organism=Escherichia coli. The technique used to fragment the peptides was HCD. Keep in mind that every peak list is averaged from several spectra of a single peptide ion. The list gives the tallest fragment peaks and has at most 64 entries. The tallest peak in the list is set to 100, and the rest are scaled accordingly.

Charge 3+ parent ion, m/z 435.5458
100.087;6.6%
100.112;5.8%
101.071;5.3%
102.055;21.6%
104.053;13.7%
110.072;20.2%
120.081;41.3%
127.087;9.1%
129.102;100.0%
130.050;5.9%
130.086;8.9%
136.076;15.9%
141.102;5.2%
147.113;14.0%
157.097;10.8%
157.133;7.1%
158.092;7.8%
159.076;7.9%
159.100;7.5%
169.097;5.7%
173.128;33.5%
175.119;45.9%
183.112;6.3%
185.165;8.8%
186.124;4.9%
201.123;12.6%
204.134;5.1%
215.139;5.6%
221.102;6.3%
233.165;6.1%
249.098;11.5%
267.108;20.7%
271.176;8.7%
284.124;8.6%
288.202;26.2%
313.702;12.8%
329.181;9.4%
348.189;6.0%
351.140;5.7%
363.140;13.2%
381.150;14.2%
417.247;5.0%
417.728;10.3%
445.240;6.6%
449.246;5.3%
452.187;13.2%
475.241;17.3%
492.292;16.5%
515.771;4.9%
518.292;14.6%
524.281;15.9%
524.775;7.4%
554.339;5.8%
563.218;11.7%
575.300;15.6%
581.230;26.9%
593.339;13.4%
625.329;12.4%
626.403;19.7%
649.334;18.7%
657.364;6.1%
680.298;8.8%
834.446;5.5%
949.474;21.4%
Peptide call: EHNAEVTGF[Dioxidation]IR
P(correct): 99%
Theoretical neutral mass: 1303.6157 Da
Intensity explained: 37%
Bonds covered: 8 of 10
Species: Escherichia coli
Assignments: 102.055 [a1] | 110.072 [imm H] | 120.081 [imm F] | 158.092 [y1-NH3] | 175.119 [y1] | 249.098 [b2-H2O] | 267.108 [b2] | 271.176 [y2-NH3] | 288.202 [y2] | 363.140 [b3-H2O] | 381.150 [b3] | 449.246 [y3-H2O] | 452.187 [b4] | 524.281 [y4] | 563.218 [b5-H2O] | 581.230 [b5] | 625.329 [y5] | 680.298 [b6]